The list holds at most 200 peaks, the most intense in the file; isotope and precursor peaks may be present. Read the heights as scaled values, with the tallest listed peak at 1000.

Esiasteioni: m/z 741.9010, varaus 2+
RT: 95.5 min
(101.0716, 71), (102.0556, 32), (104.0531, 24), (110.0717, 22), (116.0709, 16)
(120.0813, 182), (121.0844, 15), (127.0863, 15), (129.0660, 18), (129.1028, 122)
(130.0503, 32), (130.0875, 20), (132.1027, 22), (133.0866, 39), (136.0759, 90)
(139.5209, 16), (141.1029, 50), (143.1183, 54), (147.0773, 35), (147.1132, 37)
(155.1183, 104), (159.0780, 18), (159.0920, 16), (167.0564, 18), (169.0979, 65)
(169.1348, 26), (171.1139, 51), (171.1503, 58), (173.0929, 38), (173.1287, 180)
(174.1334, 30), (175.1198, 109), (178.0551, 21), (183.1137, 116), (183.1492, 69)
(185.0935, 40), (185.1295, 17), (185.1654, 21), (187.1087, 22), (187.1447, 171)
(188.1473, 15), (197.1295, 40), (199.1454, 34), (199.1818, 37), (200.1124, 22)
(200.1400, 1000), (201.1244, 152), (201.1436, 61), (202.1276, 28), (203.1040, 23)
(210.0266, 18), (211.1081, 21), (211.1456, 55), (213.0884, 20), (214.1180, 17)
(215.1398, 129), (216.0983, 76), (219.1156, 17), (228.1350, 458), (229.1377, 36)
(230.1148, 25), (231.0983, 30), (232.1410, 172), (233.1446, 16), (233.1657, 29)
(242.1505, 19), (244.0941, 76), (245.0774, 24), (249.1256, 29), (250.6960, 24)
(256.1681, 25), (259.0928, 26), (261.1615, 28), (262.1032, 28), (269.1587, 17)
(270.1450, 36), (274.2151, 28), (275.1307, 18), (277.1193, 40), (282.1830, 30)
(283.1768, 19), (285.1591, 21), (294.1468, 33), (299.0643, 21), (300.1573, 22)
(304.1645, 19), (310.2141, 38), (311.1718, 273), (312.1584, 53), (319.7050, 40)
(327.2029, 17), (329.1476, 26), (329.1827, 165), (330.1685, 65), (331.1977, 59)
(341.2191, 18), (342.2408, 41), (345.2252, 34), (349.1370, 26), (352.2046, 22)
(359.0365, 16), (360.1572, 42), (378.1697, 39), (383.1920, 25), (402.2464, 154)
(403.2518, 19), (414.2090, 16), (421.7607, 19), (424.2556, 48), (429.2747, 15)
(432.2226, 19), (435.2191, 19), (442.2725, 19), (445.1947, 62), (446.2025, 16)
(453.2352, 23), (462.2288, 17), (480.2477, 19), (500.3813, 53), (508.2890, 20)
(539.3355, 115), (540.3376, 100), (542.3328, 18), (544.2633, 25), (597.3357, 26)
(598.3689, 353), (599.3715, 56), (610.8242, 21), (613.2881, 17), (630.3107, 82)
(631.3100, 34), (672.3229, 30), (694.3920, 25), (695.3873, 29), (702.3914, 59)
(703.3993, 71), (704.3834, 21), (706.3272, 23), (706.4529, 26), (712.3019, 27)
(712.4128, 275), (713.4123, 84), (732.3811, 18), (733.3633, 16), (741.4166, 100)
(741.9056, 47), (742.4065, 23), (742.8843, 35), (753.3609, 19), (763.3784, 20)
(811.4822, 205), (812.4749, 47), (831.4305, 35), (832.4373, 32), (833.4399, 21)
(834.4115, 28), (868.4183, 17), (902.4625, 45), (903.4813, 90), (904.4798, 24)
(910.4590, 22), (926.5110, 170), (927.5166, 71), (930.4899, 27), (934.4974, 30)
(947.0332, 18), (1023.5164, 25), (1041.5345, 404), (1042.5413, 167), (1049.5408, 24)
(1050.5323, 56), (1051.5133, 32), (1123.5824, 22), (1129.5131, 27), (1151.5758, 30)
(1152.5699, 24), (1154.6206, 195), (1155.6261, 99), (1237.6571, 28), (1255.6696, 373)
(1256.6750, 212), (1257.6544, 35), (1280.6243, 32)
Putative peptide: NITLDDVNPVGLGR
Estimated confidence: 99%
Alternatives: none in contention
Formula: C63H107N19O22
Intensity explained: 55%
Backbone bonds with an ion: 11 of 13
Observed mass: 1481.787 Da
Fragment annotation:
- 143.1183: internal-GL-CO
- 169.1348: internal-PV-CO
- 171.1139: internal-GL
- 175.1198: y1
- 187.1447: internal-IT-CO
- 188.1473: internal-IT-CO iso1
- 197.1295: internal-PV
- 200.1400: a2
- 201.1436: a2 iso1
- 211.1081: b2-NH3
- 214.1180: internal-VN
- 215.1398: internal-IT
- 228.1350: b2
- 229.1377: b2 iso1
- 232.1410: y2
- 233.1446: y2 iso1
- 311.1718: b3-H2O
- 312.1584: b3-NH3
- 327.2029: internal-VGLG
- 329.1476: internal-DVN
- 329.1827: b3
- 330.1685: internal-TLD
- 345.2252: y3
- 402.2464: y4
- 403.2518: y4 iso1
- 424.2556: b4-H2O
- 442.2725: b4
- 445.1947: internal-TLDD
- 446.2025: internal-TLDD iso1
- 598.3689: y6
- 599.3715: y6 iso1
- 672.3229: b6
- 695.3873: y7-NH3
- 712.4128: y7
- 713.4123: y7 iso1
- 741.9056: precursor^2+
- 742.4065: precursor^2+ iso1
- 811.4822: y8
- 926.5110: y9
- 927.5166: y9 iso1
- 1023.5164: y10-H2O
- 1041.5345: y10
- 1042.5413: y10 iso1
- 1154.6206: y11
- 1155.6261: y11 iso1
- 1237.6571: y12-H2O
- 1255.6696: y12
- 1256.6750: y12 iso1

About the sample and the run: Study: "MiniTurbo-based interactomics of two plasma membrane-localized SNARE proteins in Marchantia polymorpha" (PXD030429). Sampled organism(s): Marchantia polymorpha. The protease here was trypsin. Tandem mass spectra were obtained on Q Exactive by means of HCD fragmentation.